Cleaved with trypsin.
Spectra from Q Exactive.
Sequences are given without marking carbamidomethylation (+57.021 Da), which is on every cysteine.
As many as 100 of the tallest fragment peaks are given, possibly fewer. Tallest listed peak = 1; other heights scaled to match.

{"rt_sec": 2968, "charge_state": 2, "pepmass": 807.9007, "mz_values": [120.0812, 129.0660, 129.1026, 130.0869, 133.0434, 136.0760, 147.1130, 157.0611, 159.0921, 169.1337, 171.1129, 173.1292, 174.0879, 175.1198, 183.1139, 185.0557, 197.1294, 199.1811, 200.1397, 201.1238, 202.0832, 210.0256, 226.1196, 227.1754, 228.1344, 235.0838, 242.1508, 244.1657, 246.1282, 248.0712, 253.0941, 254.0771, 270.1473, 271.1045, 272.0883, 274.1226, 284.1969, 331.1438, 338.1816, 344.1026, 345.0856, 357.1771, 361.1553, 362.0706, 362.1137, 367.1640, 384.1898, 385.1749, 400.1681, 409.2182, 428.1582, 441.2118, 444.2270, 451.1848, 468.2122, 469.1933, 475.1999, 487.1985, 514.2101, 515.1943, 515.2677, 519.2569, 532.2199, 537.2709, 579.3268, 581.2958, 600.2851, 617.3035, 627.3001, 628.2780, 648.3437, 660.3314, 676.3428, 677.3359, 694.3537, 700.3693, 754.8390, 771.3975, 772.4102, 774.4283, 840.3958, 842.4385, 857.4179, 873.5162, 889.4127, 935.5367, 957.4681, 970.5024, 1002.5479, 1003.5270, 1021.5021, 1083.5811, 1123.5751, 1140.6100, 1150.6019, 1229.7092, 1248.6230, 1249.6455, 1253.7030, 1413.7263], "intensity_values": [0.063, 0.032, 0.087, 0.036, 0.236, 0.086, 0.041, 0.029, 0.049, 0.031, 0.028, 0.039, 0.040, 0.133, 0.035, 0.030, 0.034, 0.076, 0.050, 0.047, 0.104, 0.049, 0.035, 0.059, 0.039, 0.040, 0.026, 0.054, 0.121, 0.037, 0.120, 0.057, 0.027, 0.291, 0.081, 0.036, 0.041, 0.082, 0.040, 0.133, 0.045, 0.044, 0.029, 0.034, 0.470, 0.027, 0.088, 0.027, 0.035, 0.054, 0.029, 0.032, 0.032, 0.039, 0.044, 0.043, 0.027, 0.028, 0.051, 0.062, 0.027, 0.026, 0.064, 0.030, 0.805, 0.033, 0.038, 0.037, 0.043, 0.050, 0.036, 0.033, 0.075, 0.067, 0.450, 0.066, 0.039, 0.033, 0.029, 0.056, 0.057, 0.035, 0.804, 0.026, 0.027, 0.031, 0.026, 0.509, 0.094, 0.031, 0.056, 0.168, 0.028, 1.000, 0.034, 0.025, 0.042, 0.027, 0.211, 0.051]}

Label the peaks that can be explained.
y1 = 175.1198; y2 = 338.1816; y3 = 409.2182; y5 = 579.3268; y6 = 694.3537; y7 = 857.4179; y8 = 970.5024; y9 = 1083.5811; y10 = 1140.6100; y11 = 1253.7030; y12 = 1413.7263; b2 = 202.0832; b3 = 362.1137; b4 = 475.1999; b5 = 532.2199; y7-17 = 840.3958; y10-17 = 1123.5751; b2-17 = 185.0557; b3-18 = 344.1026; b3-17 = 345.0856; b5-18 = 514.2101; b5-17 = 515.1943; b6-18 = 627.3001; b6-17 = 628.2780; a2 = 174.0879; internal-IG = 171.1129; internal-LI-28 = 199.1811; internal-LI = 227.1754; internal-GLA = 242.1508; internal-CI-28 = 246.1282; internal-SC = 248.0712; internal-CI = 274.1226; internal-IGL = 284.1969; internal-CIG = 331.1438; internal-N(+0.98)GLA = 357.1771; internal-SCI = 361.1553; internal-CIGL = 444.2270; imm C(cam) = 133.0434; imm Y = 136.0760

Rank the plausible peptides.
NSCIGLIYN(+0.98)GLAYR, 99%

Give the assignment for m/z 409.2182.
m/z 409.2182 corresponds to y3, i.e. the last 3 residues (AYR), charge 1+.